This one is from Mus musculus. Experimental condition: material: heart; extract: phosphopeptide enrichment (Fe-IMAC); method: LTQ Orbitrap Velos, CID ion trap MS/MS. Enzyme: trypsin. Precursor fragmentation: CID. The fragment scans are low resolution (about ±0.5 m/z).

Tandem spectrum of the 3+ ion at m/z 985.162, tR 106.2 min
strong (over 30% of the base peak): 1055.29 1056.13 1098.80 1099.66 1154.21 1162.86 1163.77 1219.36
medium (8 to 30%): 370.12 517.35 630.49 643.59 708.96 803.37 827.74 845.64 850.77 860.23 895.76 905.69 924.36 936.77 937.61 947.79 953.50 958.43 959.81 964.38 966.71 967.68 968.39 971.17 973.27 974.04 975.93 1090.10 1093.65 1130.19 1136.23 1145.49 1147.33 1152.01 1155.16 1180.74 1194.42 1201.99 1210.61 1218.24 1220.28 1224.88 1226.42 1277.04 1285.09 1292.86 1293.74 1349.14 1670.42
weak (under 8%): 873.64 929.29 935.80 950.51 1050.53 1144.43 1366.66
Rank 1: [Formyl]-IVEFLQSFDEITAM[Oxidation]TGDGVNDAPALKK
Reliability: 35%
Ion assignments: 370.12 (b3); 517.35 (b4); 630.49 (b5); 643.59 (y13++); 803.37 (y16++); 845.64 (b7); 924.36 (y18++); 937.61 (y9-H2O); 1055.29 (y20++); 1098.80 (y21++); 1162.86 (y22++); 1219.36 (y23++); 1292.86 (y24++)